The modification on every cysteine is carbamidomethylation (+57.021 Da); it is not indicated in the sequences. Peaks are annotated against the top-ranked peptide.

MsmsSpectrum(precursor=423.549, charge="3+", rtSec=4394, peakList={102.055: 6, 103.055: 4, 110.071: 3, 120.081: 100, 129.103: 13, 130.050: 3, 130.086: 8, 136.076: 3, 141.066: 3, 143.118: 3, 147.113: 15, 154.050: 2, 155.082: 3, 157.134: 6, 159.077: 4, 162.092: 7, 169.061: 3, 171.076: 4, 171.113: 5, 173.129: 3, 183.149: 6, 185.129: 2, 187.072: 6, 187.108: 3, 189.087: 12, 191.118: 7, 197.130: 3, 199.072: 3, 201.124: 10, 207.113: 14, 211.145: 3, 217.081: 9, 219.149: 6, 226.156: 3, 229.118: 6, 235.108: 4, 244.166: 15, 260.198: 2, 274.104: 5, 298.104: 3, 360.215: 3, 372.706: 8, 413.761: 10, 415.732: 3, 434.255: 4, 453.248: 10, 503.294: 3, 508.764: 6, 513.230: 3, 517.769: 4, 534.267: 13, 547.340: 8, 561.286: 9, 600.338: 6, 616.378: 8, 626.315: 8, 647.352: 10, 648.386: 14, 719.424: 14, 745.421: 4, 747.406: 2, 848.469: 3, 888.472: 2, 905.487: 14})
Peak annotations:
| m/z | ion |
|---|---|
| 102.06 | imm E |
| 120.08 | imm F |
| 129.10 | y(1)-H2O+ |
| 130.09 | y(1)-NH3+ |
| 147.11 | y(1)+ |
| 159.08 | EG-CO internal |
| 169.06 | EG-H2O internal |
| 187.07 | EG internal |
| 189.09 | SE-CO internal |
| 199.07 | SE-H2O internal |
| 207.11 | a(2)+ |
| 217.08 | SE internal |
| 235.11 | b(2)+ |
| 274.10 | SEG internal |
| 360.22 | y(6)++ |
| 415.73 | y(7)-H2O++ |
| 434.26 | y(3)+ |
| 453.25 | y(8)++ |
| 508.76 | y(9)-H2O++ |
| 517.77 | y(9)++ |
| 547.34 | y(4)+ |
| 561.29 | y(10)++ |
| 648.39 | y(5)+ |
| 719.42 | y(6)+ |
| 848.47 | y(7)+ |
| 905.49 | y(8)+ |
Ranked matches:
1. FSEGEATLRMK	99%
PTMs: none
Monoisotopic mass: 1267.6231 Da
Matched intensity: 60%
Backbone bonds with an ion: 9 of 10
Organism: Homo sapiens
Observed mass: 1267.625 Da
Order not shown by the fragments: R9-M10

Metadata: The origin of the sample is Homo sapiens. Cleaved with trypsin. Fragmentation | HCD.